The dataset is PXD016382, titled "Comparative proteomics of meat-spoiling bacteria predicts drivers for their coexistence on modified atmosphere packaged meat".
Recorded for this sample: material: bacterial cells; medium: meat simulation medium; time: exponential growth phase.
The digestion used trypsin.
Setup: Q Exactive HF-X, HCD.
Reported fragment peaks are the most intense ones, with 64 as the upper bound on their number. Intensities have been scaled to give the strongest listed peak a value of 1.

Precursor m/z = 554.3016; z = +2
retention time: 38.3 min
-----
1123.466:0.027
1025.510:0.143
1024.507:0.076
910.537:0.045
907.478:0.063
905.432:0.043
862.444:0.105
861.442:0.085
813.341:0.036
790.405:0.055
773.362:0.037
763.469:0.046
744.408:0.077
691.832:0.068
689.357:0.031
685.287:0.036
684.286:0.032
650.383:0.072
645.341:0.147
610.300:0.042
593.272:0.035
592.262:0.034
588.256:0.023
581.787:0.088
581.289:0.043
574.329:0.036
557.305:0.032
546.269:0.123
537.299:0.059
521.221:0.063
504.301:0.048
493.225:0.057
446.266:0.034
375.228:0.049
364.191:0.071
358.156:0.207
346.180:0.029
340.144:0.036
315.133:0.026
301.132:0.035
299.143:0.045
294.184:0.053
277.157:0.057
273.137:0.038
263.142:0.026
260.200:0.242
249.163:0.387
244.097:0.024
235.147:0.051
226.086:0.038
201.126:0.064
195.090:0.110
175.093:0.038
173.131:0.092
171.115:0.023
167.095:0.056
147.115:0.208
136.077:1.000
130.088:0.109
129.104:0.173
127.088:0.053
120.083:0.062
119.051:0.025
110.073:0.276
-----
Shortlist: {"SLYVVGGEQR": 0.90}
Modified residues: none
Monoisotopic mass: 1106.5720 Da
Precursor error: +15.0 ppm
Measured neutral mass: 1106.589 Da
Marked peaks:
-----
1123.466:0.027 = unassigned
1025.510:0.143 = unassigned
1024.507:0.076 = unassigned
910.537:0.045 = unassigned
907.478:0.063 = y8
905.432:0.043 = unassigned
862.444:0.105 = unassigned
861.442:0.085 = unassigned
813.341:0.036 = unassigned
790.405:0.055 = unassigned
773.362:0.037 = unassigned
763.469:0.046 = unassigned
744.408:0.077 = y7
691.832:0.068 = unassigned
689.357:0.031 = unassigned
685.287:0.036 = unassigned
684.286:0.032 = unassigned
650.383:0.072 = unassigned
645.341:0.147 = y6
610.300:0.042 = unassigned
593.272:0.035 = unassigned
592.262:0.034 = unassigned
588.256:0.023 = unassigned
581.787:0.088 = unassigned
581.289:0.043 = unassigned
574.329:0.036 = unassigned
557.305:0.032 = unassigned
546.269:0.123 = y5
537.299:0.059 = unassigned
521.221:0.063 = unassigned
504.301:0.048 = unassigned
493.225:0.057 = unassigned
446.266:0.034 = unassigned
375.228:0.049 = unassigned
364.191:0.071 = b3
358.156:0.207 = unassigned
346.180:0.029 = b3-H2O
340.144:0.036 = unassigned
315.133:0.026 = int. GEQ
301.132:0.035 = unassigned
299.143:0.045 = unassigned
294.184:0.053 = unassigned
277.157:0.057 = unassigned
273.137:0.038 = unassigned
263.142:0.026 = unassigned
260.200:0.242 = unassigned
249.163:0.387 = unassigned
244.097:0.024 = int. GGE
235.147:0.051 = unassigned
226.086:0.038 = int. GGE-H2O
201.126:0.064 = b2
195.090:0.110 = unassigned
175.093:0.038 = unassigned
173.131:0.092 = a2
171.115:0.023 = unassigned
167.095:0.056 = unassigned
147.115:0.208 = unassigned
136.077:1.000 = Imm-Y
130.088:0.109 = unassigned
129.104:0.173 = unassigned
127.088:0.053 = unassigned
120.083:0.062 = unassigned
119.051:0.025 = unassigned
110.073:0.276 = unassigned
-----
Further peaks fit a co-eluting peptide: LYYGHYATDQADLK [z=3] - y1 147.12, y2 260.20, b2 277.16, y3 375.23, y4 446.27, y5 574.33, y6 689.36, y7 790.41, y8 861.44, y9 1024.51